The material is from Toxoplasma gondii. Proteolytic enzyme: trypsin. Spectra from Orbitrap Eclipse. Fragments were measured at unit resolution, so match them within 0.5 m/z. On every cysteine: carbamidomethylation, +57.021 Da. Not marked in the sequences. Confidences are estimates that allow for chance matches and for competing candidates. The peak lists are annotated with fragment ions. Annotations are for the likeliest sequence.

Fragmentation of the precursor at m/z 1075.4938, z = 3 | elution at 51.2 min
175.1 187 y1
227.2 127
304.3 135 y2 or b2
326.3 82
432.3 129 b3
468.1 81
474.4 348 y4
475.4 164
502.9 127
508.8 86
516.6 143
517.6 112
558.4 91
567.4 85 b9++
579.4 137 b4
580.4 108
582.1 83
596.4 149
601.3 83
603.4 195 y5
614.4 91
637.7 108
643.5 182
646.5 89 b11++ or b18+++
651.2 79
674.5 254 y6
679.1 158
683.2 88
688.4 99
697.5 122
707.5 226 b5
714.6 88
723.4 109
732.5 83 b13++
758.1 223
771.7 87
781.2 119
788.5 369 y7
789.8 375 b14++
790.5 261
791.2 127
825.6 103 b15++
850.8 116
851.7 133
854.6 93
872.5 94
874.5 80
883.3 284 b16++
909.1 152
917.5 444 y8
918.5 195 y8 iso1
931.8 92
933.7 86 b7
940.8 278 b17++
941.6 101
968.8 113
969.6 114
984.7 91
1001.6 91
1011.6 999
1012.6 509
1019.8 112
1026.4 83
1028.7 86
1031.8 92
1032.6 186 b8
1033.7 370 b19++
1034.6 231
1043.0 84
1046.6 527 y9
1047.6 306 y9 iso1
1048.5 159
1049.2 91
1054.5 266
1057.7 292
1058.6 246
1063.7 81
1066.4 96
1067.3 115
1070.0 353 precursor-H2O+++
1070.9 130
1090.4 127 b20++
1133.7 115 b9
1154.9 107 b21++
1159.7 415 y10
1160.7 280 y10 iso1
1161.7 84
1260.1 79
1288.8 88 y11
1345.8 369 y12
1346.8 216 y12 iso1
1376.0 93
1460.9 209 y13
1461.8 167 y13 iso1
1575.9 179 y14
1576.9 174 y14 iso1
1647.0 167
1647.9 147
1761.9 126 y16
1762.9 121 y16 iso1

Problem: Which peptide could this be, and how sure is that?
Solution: RFQM[Oxidation]KPEVTGTTADADDGELEENAEGLER (confidence 99%)

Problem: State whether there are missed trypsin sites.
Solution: The peptide has 1, after R1.